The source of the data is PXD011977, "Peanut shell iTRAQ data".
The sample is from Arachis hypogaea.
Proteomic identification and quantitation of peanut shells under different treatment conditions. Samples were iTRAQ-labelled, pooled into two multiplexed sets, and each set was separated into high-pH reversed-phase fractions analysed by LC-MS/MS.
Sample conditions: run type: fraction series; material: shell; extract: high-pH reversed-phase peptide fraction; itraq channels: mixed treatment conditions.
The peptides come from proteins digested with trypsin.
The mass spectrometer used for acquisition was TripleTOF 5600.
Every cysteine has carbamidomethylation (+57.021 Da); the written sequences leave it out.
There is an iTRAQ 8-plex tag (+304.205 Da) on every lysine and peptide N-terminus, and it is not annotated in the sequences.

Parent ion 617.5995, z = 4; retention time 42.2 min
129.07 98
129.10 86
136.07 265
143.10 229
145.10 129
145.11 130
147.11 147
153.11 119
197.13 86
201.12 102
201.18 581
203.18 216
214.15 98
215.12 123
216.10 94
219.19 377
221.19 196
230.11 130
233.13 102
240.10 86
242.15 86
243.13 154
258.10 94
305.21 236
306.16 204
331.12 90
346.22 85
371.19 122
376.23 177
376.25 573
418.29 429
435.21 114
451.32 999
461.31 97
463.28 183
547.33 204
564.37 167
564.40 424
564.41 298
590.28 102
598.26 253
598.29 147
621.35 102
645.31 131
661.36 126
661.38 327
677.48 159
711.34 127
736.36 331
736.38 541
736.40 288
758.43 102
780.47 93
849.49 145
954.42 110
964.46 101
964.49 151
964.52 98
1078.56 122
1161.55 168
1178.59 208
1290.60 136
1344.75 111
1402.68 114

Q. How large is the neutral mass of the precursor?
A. The value is 2466.369 Da, the product of (m/z − 1.00728) and 4.

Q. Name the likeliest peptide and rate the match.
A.
  ASTGDLDNTQIIEQILK	99%

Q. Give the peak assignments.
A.
mz,ion
305.21,tag ion
371.19,int(IEQ)
376.25,b1
451.32,y1
463.28,b2
564.40,y2
621.35,b4
677.48,y3
736.38,b5
964.49,b7
1161.55,b9-18
1290.60,b10-17

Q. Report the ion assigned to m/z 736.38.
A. The ion b5 accounts for m/z 736.38: the first 5 residues (ASTGD), charge 1+.

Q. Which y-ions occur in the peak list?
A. y1, y2 and y3.

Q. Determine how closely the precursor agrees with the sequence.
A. From the calculated m/z, 617.6020, an error of -4.1 ppm follows.

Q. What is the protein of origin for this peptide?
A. Serine hydroxymethyltransferase (Ahy_Scaffold1g107467, A0A444WW04), residues 786 to 802.